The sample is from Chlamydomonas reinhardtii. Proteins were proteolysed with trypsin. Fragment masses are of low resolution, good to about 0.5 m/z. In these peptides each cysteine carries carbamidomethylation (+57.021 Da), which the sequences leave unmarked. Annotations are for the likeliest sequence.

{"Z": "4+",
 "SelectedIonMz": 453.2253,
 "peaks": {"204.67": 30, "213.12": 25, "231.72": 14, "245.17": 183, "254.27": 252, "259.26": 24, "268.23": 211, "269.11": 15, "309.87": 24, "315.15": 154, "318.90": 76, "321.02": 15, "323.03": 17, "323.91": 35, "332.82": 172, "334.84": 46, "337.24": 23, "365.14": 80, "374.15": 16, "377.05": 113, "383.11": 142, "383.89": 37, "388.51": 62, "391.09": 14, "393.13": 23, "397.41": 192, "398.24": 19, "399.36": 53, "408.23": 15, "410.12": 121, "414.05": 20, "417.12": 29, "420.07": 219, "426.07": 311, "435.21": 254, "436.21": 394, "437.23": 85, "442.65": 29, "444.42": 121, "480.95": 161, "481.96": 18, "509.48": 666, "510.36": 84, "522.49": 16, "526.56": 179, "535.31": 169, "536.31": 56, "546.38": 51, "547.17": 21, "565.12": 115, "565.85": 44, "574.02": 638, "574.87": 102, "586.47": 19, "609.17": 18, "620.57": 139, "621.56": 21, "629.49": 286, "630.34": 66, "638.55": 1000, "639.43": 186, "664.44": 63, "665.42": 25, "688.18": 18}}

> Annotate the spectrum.
b5²⁺	268.23
b6²⁺	332.82
b3	337.24
y9³⁺	383.11
b7²⁺	397.41
b8²⁺ or y10³⁺	426.07
b4	436.21
b4 isotope	437.23
y7²⁺	480.95
y8²⁺	509.48
b5	535.31
b5 isotope	536.31
y9²⁺	574.02
y10²⁺	638.55
b6	664.44
b6 isotope	665.42

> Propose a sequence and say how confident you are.
AHQVVEEGYEFFAKR (very strong)

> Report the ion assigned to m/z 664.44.
The signal at m/z 664.44 is annotated b6: the first 6 residues (AHQVVE), charge 1+.

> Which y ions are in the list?
y7, y8, y9 and y10.